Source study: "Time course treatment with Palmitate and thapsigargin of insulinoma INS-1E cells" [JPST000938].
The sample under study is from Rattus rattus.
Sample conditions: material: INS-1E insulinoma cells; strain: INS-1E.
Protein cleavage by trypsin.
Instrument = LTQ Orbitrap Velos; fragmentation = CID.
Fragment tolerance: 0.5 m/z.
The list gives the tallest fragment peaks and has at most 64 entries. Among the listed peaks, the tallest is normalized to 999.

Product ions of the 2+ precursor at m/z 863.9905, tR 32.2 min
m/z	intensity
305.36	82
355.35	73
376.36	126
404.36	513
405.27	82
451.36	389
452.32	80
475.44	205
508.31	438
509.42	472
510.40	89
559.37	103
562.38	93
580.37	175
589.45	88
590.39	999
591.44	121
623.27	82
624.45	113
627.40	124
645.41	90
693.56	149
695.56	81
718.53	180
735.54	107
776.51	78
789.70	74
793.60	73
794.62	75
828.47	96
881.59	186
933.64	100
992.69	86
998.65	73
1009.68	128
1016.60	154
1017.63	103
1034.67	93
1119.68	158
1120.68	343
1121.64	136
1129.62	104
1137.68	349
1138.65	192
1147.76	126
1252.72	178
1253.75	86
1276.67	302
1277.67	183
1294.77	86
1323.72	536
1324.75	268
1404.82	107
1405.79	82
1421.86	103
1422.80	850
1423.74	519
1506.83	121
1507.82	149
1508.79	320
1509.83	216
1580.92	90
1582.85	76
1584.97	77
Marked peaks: 376.36: a1, 404.36: b1, 405.27: b1 M+1, 451.36: y1, 452.32: y1 M+1, 475.44: b2, 562.38: a3 or y2-H2O, 580.37: y2, 590.39: b3, 591.44: b3 M+1, 693.56: y3, 718.53: b4, 776.51: y4-H2O, 794.62: y4, 828.47: b5-H2O, 881.59: y5, 933.64: b6, 992.69: y6-NH3, 1009.68: y6, 1016.60: b7-H2O, 1017.63: b7-H2O M+1, 1034.67: b7, 1119.68: y7-H2O or a8, 1120.68: y7-NH3, 1121.64: y7-NH3 M+1, 1129.62: b8-H2O, 1137.68: y7, 1138.65: y7 M+1, 1147.76: b8, 1252.72: y8, 1253.75: y8 M+1, 1276.67: b9, 1277.67: b9 M+1, 1323.72: y9, 1324.75: y9 M+1
Peptide: [+304.2054]-VADQQSTLEK[+304.2054]
Confidence: 0.99
Runners-up: none in contention
Modifications: an iTRAQ 8-plex tag on the N-terminus and an iTRAQ 8-plex tag on K10
Monoisotopic mass: 1725.9722 Da
Explained intensity: 59%
Measured neutral mass: 1725.966 Da